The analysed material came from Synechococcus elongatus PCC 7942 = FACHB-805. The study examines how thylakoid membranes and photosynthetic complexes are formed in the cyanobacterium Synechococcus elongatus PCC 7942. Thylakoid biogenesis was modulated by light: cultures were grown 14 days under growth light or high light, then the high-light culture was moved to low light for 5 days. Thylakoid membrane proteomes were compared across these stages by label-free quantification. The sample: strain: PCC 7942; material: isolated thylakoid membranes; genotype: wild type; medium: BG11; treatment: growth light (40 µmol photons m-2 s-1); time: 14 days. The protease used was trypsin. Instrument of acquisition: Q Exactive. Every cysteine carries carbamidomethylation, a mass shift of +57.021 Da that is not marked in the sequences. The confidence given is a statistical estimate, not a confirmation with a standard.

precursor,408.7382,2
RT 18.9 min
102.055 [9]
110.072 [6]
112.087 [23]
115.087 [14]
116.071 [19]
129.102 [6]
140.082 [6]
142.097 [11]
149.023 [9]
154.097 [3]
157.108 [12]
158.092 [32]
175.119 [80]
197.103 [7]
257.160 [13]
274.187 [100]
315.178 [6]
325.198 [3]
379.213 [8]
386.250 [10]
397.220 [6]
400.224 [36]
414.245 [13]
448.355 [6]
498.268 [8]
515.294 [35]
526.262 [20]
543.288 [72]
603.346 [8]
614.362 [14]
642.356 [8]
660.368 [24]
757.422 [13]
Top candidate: RGTVEVR
Reliability: near certain
Modified residues: none
Precursor mass error: +0.6 ppm
Intensity explained: 83%
Backbone bonds with an ion: 6 of 6
Protein match: Anti-sigma factor antagonist (Synpcc7942_2121, Q31LB8)
Protein's organism: Synechococcus elongatus
Residues the ladder does not order: none
Labelled peaks:
102.055 [9] (Imm-E)
110.072 [6] (?)
112.087 [23] (Imm-R-NH3)
115.087 [14] (?)
116.071 [19] (?)
129.102 [6] (?)
140.082 [6] (?)
142.097 [11] (?)
149.023 [9] (?)
154.097 [3] (?)
157.108 [12] (y1-H2O)
158.092 [32] (y1-NH3)
175.119 [80] (y1)
197.103 [7] (b2-NH3)
257.160 [13] (y2-NH3)
274.187 [100] (y2)
315.178 [6] (b3)
325.198 [3] (?)
379.213 [8] (?)
386.250 [10] (a4)
397.220 [6] (b4-NH3)
400.224 [36] (p-NH3++)
414.245 [13] (b4)
448.355 [6] (?)
498.268 [8] (?)
515.294 [35] (a5)
526.262 [20] (b5-NH3)
543.288 [72] (b5)
603.346 [8] (y5)
614.362 [14] (a6)
642.356 [8] (b6)
660.368 [24] (y6)
757.422 [13] (?)